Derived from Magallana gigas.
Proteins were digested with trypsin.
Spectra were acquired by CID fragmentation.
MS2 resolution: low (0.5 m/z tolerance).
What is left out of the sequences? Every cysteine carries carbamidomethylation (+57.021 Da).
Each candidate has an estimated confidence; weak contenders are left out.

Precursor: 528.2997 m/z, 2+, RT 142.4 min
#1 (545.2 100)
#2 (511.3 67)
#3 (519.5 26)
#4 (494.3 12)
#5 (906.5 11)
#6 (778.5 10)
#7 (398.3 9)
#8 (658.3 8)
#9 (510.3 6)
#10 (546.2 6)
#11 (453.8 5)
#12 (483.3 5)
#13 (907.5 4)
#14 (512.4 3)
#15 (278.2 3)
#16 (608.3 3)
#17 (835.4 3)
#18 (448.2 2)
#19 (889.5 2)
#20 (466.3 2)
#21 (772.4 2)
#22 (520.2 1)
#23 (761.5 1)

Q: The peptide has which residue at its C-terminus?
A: The residue is methionine (M).

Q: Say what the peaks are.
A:
y3 278.2
y5 448.2
y6 545.2
y7 658.3
y8 772.4
b4 398.3
b5 511.3
b6 608.3
b8 778.5
b9 835.4
b10 906.5
b5-NH3 494.3
b8-NH3 761.5
b10-NH3 889.5
a5 483.3
precursor-H2O²⁺ 519.5
b5 isotope 512.4
y6 isotope 546.2
b10 isotope 907.5

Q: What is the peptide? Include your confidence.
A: LGINLPGLGAM
ID confidence: 99%
Lower-ranked matches: n/a

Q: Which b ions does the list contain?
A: b4, b5, b6, b8, b9 and b10.

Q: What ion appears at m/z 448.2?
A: The ion y5 accounts for m/z 448.2: the last 5 residues (GLGAM), charge 1+.

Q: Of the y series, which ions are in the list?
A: y3, y5, y6, y7 and y8.